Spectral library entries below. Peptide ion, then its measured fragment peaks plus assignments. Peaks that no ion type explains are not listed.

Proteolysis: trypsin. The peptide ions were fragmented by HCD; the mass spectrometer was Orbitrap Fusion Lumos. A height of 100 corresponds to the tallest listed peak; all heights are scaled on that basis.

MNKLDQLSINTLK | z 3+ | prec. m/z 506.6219
104.0539 24 immonium M
129.1035 61 y1-H2O
130.0864 14 y1-NH3
147.1144 23 y1
173.1292 11 internal LS-CO
201.1246 16 internal LS
216.0994 12 internal NT
260.1981 13 y2
356.2308 11 internal NKL
357.1701 11 b6-NH3++
361.2460 14 y3
416.2170 13 internal SINT
475.2922 36 y4
588.3773 35 y5
602.3096 11 b5
675.4113 100 y6
685.3932 11 y12-NH3++
693.9130 11 y12++
713.3403 13 b6-NH3
730.3599 22 b6
788.4980 25 y7
899.5279 17 y8-NH3
1031.5864 14 y9
1144.6729 13 y10
Confidence: confident

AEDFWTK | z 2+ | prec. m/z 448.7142
102.0558 18 immonium E
120.0818 31 immonium F
129.1033 23 y1-H2O
130.0874 14 y1-NH3
147.1140 24 y1
159.0930 67 immonium W
173.0935 100 a2
201.0887 31 b2
227.0680 6 internal ED-H2O
230.1519 12 y2-H2O
235.1092 16 internal DF-CO
245.0777 11 internal ED
248.1623 66 y2
263.1051 10 internal DF
288.1372 9 internal WT
306.1630 6 internal FW-CO
316.1153 8 b3
334.1570 8 internal FW
392.1494 8 internal EDF
416.2298 5 y3-H2O
434.2437 44 y3
550.2365 8 internal DFWT
581.3129 31 y4
678.3315 8 y5-H2O
696.3403 69 y5
807.3762 13 y6-H2O
825.3852 23 y6
Confidence: confident

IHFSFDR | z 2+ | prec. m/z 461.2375
110.0724 10 immonium H
120.0819 9 immonium F
158.0928 3 y1-NH3
175.1207 26 y1
207.1139 4 internal FS-CO
223.1573 10 a2
234.1258 15 b4-H2O++
235.1097 4 internal FS
251.1526 28 b2
257.1411 10 internal HF-CO
273.1225 5 y2-NH3
285.1369 11 internal HF
395.6868 4 y6-H2O++
398.2212 5 b3
404.6938 40 y6++
420.1917 4 y3-NH3
524.2511 33 y4
653.3109 6 y5-H2O
654.2930 4 y5-NH3
671.3213 100 y5
808.3818 8 y6
Confidence: fairly confident

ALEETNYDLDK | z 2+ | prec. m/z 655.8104
129.1036 6 y1-H2O
147.1140 9 y1
157.1349 100 a2
185.1301 46 b2
213.0888 5 internal ET-H2O
215.1409 7 internal LE-CO
216.0998 8 internal TN
231.0987 5 internal ET
241.0836 8 internal EE-H2O
243.1363 8 internal LE
259.0945 10 internal EE
262.1419 20 y2
278.1153 6 internal NY
314.1734 7 b3
375.2267 21 y3
393.1433 9 internal NYD
490.2566 26 y4
494.1902 7 internal TNYD
507.2108 4 internal YDLD
653.3199 24 y5
750.3373 6 y6-NH3
767.3645 23 y6
868.4120 46 y7
979.4462 13 y8-H2O
997.4563 35 y8
1108.4891 18 y9-H2O
1126.4989 53 y9
Confidence: fairly confident

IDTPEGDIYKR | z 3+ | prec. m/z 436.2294
136.0769 100 immonium Y
175.1205 51 y1
201.1252 23 a2
229.1200 24 b2
399.1545 12 internal PEGD
466.2822 18 y3
489.2613 30 y8++
579.3666 27 y4
751.4166 48 y6
880.4585 39 y7
977.5172 13 y8
Confidence: confident